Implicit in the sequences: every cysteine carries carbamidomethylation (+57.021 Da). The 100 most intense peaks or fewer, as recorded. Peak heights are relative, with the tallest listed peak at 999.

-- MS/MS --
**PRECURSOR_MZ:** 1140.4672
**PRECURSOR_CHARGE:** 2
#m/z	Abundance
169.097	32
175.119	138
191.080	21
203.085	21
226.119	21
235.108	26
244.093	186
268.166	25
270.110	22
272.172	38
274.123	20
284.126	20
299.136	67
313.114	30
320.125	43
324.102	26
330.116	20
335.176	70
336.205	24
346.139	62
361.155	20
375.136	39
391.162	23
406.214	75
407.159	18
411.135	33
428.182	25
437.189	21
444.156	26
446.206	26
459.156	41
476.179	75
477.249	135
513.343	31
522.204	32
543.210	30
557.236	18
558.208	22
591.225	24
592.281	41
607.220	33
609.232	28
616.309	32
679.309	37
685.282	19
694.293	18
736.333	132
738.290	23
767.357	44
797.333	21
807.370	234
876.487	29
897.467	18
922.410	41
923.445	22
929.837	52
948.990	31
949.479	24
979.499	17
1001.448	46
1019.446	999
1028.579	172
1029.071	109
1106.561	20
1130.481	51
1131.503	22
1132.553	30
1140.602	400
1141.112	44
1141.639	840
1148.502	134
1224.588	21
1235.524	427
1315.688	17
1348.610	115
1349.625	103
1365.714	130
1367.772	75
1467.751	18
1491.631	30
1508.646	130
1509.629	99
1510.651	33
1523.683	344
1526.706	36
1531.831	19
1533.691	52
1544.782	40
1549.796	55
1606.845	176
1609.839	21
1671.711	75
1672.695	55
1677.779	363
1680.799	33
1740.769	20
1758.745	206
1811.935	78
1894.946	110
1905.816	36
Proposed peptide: GDAMFSYCLSEPDAGSDAAGMK 0.99
Mods: only the fixed ones | Elemental formula: C94H142N24O36S3 | Theoretical neutral mass: 2278.9181 Da | Precursor mass error: +0.8 ppm | Backbone bonds with an ion: 17 of 21 | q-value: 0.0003 | Observed mass: 2278.920 Da | Order not shown by the fragments: G1-A3, G20-K22
Fragment matches: 335.176 y3; 406.214 y4; 477.249 y5; 592.281 y6; 679.309 y7; 736.333 y8; 807.370 y9; 922.410 y10; 1019.446 y11; 1148.502 y12; 1235.524 y13; 1348.610 y14; 1508.646 y15; 1671.711 y16; 1758.745 y17; 1905.816 y18; 244.093 b3; 375.136 b4; 522.204 b5; 609.232 b6; 1001.448 y11-H2O; 1130.481 y12-H2O; 1491.631 y15-NH3; 591.225 b6-H2O; 203.085 int AM; 235.108 int FS; 274.123 int CL; 284.126 int PDA; 324.102 int YC; 361.155 int CLS; 411.135 int SYC; 428.182 int PDAGS; 437.189 int YCL; 543.210 int PDAGSD; 558.208 int FSYC

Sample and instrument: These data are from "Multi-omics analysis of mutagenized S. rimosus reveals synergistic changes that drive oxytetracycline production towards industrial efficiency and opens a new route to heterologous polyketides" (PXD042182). The origin of the sample is Streptomyces rimosus subsp. rimosus. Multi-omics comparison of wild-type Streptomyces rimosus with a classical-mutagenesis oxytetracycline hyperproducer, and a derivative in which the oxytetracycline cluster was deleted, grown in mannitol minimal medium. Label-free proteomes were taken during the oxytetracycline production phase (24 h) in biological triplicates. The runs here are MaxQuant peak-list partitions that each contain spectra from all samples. Conditions of this sample: material: cells. Proteins were proteolysed with trypsin. Data were collected on Q Exactive HF. Fragments with a clear isotope pattern were recalculated as singly charged ions.